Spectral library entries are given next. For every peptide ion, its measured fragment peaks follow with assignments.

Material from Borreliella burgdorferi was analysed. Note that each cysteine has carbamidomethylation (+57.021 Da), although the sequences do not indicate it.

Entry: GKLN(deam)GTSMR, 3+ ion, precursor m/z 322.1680
[84.044,7],
[84.081,38] = K-17 immonium,
[86.097,37] = L/I immonium,
[88.039,7],
[101.071,2],
[104.053,3] = M immonium,
[110.071,8],
[112.087,4] = R-17 immonium,
[113.071,3],
[115.087,2],
[116.071,5],
[119.049,4],
[120.081,3],
[127.050,3],
[129.066,2],
[129.102,100],
[136.076,44],
[139.050,3],
[139.087,3],
[141.102,7] = b3-18^2+,
[143.082,8],
[147.113,2],
[157.061,5],
[158.092,11] = y1-17,
[169.097,5] = b2-17,
[173.581,3],
[174.070,3],
[175.119,48] = y1,
[183.113,2],
[185.056,3],
[186.124,16] = b2,
[191.085,7],
[201.124,4],
[210.108,6],
[228.098,3],
[238.119,5],
[242.078,5],
[263.653,2],
[271.177,4],
[281.198,8] = b3-18,
[283.141,2],
[288.203,50],
[289.133,5] = y2-17,
[299.208,6] = b3,
[306.160,26] = y2,
[368.230,2],
[385.220,3],
[393.192,37] = y3,
[398.168,4],
[403.231,13],
[414.236,3] = b4,
[419.172,3],
[494.240,3] = y4,
[515.240,2],
[533.250,11] = y5-18,
[543.221,3],
[548.284,3],
[551.262,3] = y5,
[561.232,2],
[566.295,12],
[630.268,6],
[631.262,3],
[648.279,16] = y6-18,
[666.289,2] = y6
ID confidence: 99%

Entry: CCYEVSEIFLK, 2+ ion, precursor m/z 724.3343
[102.055,11] = E immonium,
[110.071,16],
[120.081,29] = F immonium,
[129.102,100] = y1-18,
[130.086,13] = y1-17,
[133.043,20] = a1,
[136.076,33] = Y immonium,
[139.050,15],
[147.113,26] = y1,
[157.097,7],
[173.128,8],
[178.065,43],
[187.144,11],
[197.129,7],
[199.108,7],
[200.139,21],
[204.080,8],
[226.119,8],
[227.103,10],
[228.134,12],
[230.059,7],
[235.119,18],
[244.093,7],
[244.129,9],
[247.108,6],
[260.197,22] = y2,
[265.119,18],
[293.074,7] = a2,
[293.113,17],
[296.107,6],
[304.043,7],
[321.069,40] = b2,
[330.166,10] = int(SEI),
[341.146,8],
[341.219,7],
[374.172,6],
[388.292,10],
[393.123,10],
[407.266,20] = y3,
[453.145,9] = int(CYE),
[484.133,13] = b3,
[508.775,6],
[520.351,11] = y4,
[551.285,6],
[613.176,9] = b4,
[650.389,12],
[730.400,7],
[736.425,28] = y6,
[750.256,6],
[794.407,7],
[835.494,23] = y7,
[843.495,6],
[856.422,9],
[879.298,8],
[907.492,11],
[946.529,6] = y8-18,
[964.536,26] = y8,
[990.330,6],
[993.480,6],
[1008.339,11],
[1055.518,7],
[1127.599,33] = y9,
[1178.493,6],
[1331.668,9]
ID confidence: 99%